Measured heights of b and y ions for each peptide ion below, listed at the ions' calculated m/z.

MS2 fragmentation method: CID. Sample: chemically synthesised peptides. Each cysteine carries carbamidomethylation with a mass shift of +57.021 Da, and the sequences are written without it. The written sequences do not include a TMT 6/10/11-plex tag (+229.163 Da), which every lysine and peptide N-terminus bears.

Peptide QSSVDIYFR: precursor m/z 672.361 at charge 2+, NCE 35
<peaks>
322.187 ... 10 y2
358.229 ... 90 b1
445.261 ... 40 b2
485.251 ... 40 y3
532.293 ... 40 b3
598.335 ... 999 y4
631.361 ... 40 b4
713.362 ... 40 y5
746.388 ... 939 b5
812.430 ... 20 y6
859.472 ... 140 b6
899.462 ... 40 y7
986.494 ... 150 y8
1022.536 ... 130 b7
1169.604 ... 80 b8
</peaks>

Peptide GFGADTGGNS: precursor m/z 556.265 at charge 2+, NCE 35
<peaks>
220.093 ... 117 y2
334.136 ... 176 y4
434.260 ... 117 b2
435.183 ... 411 y5
491.282 ... 117 b3
550.210 ... 470 y6
562.319 ... 411 b4
677.346 ... 999 b5
678.269 ... 411 y8
778.393 ... 999 b6
835.415 ... 411 b7
892.436 ... 646 b8
</peaks>

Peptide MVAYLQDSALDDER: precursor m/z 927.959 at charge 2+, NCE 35
<peaks>
304.162 ... 470 y2
361.211 ... 250 b1
419.188 ... 210 y3
460.279 ... 280 b2
531.316 ... 360 b3
534.215 ... 40 y4
647.299 ... 40 y5
694.380 ... 410 b4
718.337 ... 50 y6
805.369 ... 999 y7
807.464 ... 350 b5
920.396 ... 100 y8
935.522 ... 120 b6
1048.454 ... 150 y9
1050.549 ... 849 b7
1137.581 ... 90 b8
1161.538 ... 210 y10
1208.618 ... 90 b9
1321.702 ... 100 b10
1324.602 ... 230 y11
1395.639 ... 300 y12
1436.729 ... 260 b11
1494.707 ... 200 y13
1551.756 ... 579 b12
1680.799 ... 80 b13
</peaks>

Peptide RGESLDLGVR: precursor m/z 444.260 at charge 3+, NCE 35
<peaks>
175.119 ... 280 y1
193.639 ... 40 b1++
222.650 ... 30 y4++
274.187 ... 50 y2
286.671 ... 320 b3++
330.187 ... 280 b4++
331.209 ... 240 y3
386.271 ... 270 b1
500.785 ... 110 b7++
529.296 ... 999 b8++
559.320 ... 300 y5
572.335 ... 10 b3
578.830 ... 480 b9++
659.367 ... 40 b4
672.404 ... 60 y6
759.436 ... 110 y7
772.451 ... 50 b5
945.500 ... 30 y9
1057.584 ... 50 b8
</peaks>

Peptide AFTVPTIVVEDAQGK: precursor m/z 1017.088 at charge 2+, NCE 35
<peaks>
301.207 ... 31 b1
376.276 ... 93 y1
433.297 ... 62 y2
448.276 ... 113 b2
549.323 ... 340 b3
561.356 ... 41 y3
632.393 ... 258 y4
648.392 ... 484 b4
693.396 ... 21 y11++
745.445 ... 10 b5
747.420 ... 82 y5
793.454 ... 10 y13++
846.492 ... 41 b6
866.988 ... 10 y14++
876.462 ... 82 y6
959.576 ... 103 b7
975.531 ... 175 y7
1058.645 ... 72 b8
1074.599 ... 134 y8
1157.713 ... 51 b9
1187.683 ... 31 y9
1286.756 ... 51 b10
1288.731 ... 31 y10
1385.784 ... 999 y11
1401.783 ... 165 b11
1472.820 ... 21 b12
1484.852 ... 82 y12
1585.900 ... 72 y13
1600.878 ... 31 b13
1657.900 ... 51 b14
1732.968 ... 51 y14
</peaks>

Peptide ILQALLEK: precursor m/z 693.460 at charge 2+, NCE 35
<peaks>
343.254 ... 659 b1
376.276 ... 719 y1
456.338 ... 569 b2
505.318 ... 539 y2
522.337 ... 10 y7++
584.397 ... 679 b3
618.402 ... 639 y3
655.434 ... 599 b4
731.486 ... 549 y4
768.518 ... 559 b5
802.524 ... 649 y5
881.602 ... 450 b6
930.582 ... 649 y6
1010.645 ... 549 b7
1043.666 ... 999 y7
</peaks>

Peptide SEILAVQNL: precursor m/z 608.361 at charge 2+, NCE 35
<peaks>
246.145 ... 156 y2
374.203 ... 375 y3
446.245 ... 62 b2
473.272 ... 219 y4
544.309 ... 999 y5
559.329 ... 562 b3
657.393 ... 94 y6
672.413 ... 187 b4
743.450 ... 375 b5
842.518 ... 937 b6
970.577 ... 500 b7
</peaks>

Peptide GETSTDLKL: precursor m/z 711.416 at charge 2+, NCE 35
<peaks>
287.192 ... 30 b1
416.234 ... 130 b2
489.360 ... 160 y2
517.282 ... 60 b3
602.444 ... 889 y3
604.314 ... 60 b4
645.869 ... 639 b8++
705.362 ... 10 b5
717.471 ... 30 y4
818.518 ... 60 y5
820.389 ... 999 b6
905.551 ... 100 y6
933.473 ... 90 b7
1006.598 ... 160 y7
1135.641 ... 40 y8
</peaks>